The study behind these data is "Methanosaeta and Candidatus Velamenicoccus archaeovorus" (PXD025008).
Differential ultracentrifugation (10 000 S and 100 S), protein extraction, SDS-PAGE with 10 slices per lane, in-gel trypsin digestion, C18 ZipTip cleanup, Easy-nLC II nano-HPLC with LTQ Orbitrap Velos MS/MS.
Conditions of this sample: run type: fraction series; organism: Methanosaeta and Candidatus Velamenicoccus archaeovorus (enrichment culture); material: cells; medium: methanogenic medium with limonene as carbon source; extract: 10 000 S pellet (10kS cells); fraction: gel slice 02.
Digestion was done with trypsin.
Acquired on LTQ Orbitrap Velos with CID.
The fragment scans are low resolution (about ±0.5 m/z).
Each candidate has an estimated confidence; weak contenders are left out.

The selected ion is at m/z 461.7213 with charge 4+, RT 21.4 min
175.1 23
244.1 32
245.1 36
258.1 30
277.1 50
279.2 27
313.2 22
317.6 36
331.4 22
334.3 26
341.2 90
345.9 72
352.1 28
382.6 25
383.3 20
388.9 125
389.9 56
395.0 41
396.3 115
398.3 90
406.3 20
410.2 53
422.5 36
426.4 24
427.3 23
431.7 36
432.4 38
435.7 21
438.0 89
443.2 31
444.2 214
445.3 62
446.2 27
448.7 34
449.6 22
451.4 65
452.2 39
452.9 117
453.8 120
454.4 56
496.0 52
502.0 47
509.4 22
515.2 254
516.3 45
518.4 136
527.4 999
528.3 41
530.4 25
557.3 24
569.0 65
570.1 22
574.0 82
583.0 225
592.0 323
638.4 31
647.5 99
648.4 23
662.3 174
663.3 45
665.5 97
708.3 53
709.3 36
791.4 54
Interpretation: SPGVC[Propionamide]FEEEQHPTGKK
Chance of being right: 90%
Molecular formula: C79H122N22O27S | Theoretical neutral mass: 1842.8570 Da | Precursor mass error: -0.5 ppm | Explained intensity: 59% | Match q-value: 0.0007 | Order not fixed by the main ion series: S1-V4, Q10-H11, P12-K16
Fragment annotation:
- 527.4: y9 2+
- 592.0: y10 2+
- 515.2: b5
- 583.0: y10-H2O 2+
- 444.2: y11 3+
- 662.3: b6
- 518.4: y9-H2O 2+
- 453.8: y8-H2O 2+
- 396.3: b7 2+
- 665.5: y11 2+
- 341.2: b4
- 398.3: y7 2+
- 791.4: b7
- 663.3: b6 iso1
- 516.3: b5 iso1
- 530.4: y5